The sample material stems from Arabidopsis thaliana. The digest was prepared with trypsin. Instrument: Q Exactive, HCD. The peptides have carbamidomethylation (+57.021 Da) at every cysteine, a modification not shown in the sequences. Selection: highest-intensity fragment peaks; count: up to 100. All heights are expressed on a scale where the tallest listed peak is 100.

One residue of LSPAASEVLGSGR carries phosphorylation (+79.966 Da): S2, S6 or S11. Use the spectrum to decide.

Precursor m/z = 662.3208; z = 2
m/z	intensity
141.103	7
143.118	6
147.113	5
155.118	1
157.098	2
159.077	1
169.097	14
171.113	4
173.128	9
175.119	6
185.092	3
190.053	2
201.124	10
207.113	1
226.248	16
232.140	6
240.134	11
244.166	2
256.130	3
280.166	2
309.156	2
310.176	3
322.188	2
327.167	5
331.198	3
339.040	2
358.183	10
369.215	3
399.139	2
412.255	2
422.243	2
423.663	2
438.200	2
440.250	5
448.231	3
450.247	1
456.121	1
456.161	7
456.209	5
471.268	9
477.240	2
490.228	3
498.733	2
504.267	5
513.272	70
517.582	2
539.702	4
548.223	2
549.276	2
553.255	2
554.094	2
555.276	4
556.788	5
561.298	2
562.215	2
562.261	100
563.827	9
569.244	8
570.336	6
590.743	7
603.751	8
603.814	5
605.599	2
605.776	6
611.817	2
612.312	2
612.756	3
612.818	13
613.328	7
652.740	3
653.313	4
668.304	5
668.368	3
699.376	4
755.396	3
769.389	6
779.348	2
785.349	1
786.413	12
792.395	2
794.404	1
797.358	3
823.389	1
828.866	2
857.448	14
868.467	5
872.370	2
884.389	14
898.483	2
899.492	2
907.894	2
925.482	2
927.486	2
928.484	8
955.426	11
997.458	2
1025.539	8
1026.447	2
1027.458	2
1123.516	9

The modification lies on S11, hence LSPAASEVLGS(+79.97)GR. Localization to S11 is in line with y4 at 456.161, y5 at 569.244 and y6 at 668.304; localization to S6 is not. It is S11, and not S2, that fits y11++ at 562.261, y8 at 884.389 and y9 at 955.426.

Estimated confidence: near certain, 99%
Fragment annotation:
m/z 141.10: internal-PA-CO
m/z 143.12: internal-LG-CO
m/z 157.10: internal-SP-CO
m/z 159.08: internal-AS
m/z 169.10: internal-PA
m/z 171.11: internal-LG
m/z 173.13: a2
m/z 175.12: y1
m/z 185.09: internal-SP
m/z 201.12: b2
m/z 232.14: y2
m/z 240.13: internal-PAA
m/z 256.13: internal-SPA
m/z 280.17: b3-H2O
m/z 327.17: internal-SPAA
m/z 358.18: y4-H3PO4
m/z 369.22: b4
m/z 399.14: y3
m/z 412.26: a5
m/z 422.24: b5-H2O
m/z 440.25: b5
m/z 456.16: y4
m/z 456.21: internal-PAASE
m/z 471.27: y5-H3PO4
m/z 513.27: y11-H3PO4++
m/z 553.26: y11-H2O++
m/z 555.28: internal-PAASEV
m/z 556.79: y12-H3PO4++
m/z 562.26: y11++
m/z 569.24: y5
m/z 570.34: y6-H3PO4
m/z 605.78: y12++
m/z 613.33: p-H3PO4++
m/z 653.31: p-H2O++
m/z 668.30: y6
m/z 699.38: y7-H3PO4
m/z 755.40: b8
m/z 779.35: y7-H2O
m/z 786.41: y8-H3PO4
m/z 797.36: y7
m/z 857.45: y9-H3PO4
m/z 868.47: b9
m/z 884.39: y8
m/z 928.48: y10-H3PO4
m/z 955.43: y9
m/z 1025.54: y11-H3PO4
m/z 1123.52: y11